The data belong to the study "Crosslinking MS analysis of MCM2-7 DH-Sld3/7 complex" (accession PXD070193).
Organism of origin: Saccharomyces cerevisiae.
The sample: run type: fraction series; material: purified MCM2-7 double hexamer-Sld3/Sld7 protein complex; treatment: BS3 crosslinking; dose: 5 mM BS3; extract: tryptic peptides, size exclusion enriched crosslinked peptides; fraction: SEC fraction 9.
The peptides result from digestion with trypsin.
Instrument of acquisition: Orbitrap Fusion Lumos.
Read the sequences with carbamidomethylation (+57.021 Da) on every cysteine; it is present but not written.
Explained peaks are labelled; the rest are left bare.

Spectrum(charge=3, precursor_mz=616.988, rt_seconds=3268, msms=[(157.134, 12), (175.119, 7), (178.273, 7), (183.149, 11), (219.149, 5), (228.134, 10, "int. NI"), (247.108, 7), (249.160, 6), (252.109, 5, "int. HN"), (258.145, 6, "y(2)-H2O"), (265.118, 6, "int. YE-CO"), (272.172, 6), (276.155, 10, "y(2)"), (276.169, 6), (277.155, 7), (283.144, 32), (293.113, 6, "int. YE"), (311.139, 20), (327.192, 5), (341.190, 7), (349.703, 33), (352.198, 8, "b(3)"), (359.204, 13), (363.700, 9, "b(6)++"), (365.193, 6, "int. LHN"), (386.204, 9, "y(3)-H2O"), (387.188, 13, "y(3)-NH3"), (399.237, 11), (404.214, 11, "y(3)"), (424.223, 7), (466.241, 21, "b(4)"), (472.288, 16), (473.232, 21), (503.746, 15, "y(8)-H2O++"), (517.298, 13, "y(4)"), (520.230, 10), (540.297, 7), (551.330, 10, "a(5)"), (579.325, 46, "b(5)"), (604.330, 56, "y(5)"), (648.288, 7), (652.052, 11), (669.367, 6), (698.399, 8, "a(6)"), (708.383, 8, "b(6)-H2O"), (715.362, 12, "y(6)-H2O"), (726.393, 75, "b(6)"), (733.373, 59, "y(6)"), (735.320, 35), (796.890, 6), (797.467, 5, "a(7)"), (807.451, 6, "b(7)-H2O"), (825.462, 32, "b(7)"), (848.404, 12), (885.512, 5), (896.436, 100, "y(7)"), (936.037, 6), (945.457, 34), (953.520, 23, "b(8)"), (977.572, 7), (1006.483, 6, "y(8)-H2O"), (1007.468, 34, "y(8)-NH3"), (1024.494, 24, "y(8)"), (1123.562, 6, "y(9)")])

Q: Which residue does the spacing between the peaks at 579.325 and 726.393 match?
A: The gap amounts to 147.068; the matching residue is phenylalanine (F) at residue mass 147.068.

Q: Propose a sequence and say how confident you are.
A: TLHNIFVQYESLQEK
ID confidence: 99%

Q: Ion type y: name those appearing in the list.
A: y2, y3, y4, y5, y6, y7, y8 and y9.

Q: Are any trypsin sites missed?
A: No.

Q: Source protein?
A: Origin recognition complex subunit 5 (ORC5, P50874), residues 111 to 125.